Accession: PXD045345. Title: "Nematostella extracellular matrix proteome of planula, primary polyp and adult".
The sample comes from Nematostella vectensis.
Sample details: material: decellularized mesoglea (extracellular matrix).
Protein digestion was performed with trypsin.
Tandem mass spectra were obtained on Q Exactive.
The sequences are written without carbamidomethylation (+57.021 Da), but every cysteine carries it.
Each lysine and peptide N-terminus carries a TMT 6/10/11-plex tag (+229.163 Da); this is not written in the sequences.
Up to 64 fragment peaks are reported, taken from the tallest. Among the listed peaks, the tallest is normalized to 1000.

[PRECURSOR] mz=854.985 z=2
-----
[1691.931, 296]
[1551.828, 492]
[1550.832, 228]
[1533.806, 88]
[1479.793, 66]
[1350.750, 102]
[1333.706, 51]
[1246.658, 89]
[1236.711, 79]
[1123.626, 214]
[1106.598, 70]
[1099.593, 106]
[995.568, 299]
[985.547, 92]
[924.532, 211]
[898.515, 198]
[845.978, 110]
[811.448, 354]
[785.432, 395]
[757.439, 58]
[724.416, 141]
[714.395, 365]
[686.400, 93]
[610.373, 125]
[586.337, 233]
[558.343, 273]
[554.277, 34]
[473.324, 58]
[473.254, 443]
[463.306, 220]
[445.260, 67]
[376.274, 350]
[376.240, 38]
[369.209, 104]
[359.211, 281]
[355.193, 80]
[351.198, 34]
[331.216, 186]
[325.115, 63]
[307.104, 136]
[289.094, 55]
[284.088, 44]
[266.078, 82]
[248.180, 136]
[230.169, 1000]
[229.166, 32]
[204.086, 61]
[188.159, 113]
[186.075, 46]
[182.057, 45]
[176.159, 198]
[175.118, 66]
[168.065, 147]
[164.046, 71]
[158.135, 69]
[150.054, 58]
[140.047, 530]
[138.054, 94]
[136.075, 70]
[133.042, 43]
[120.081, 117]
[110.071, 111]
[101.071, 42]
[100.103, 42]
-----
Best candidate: ENIQALSNFSK
ID confidence: 99%
Mods: only the fixed ones
Calculated monoisotopic mass: 1707.9561 Da
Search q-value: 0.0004
Order not fixed by the main ion series: none
Peak labels:
* 376.274 = y1
* 463.306 = y2
* 610.373 = y3
* 724.416 = y4
* 811.448 = y5
* 924.532 = y6
* 995.568 = y7
* 1123.626 = y8
* 1236.711 = y9
* 1350.750 = y10
* 359.211 = b1
* 473.254 = b2
* 586.337 = b3
* 714.395 = b4
* 785.432 = b5
* 898.515 = b6
* 985.547 = b7
* 1099.593 = b8
* 1246.658 = b9
* 1106.598 = y8-NH3
* 331.216 = a1
* 445.260 = a2
* 558.343 = a3
* 686.400 = a4
* 757.439 = a5
* 845.978 = p-H2O++
* 101.071 = immonium Q
* 120.081 = immonium F
* 230.169 = tag ion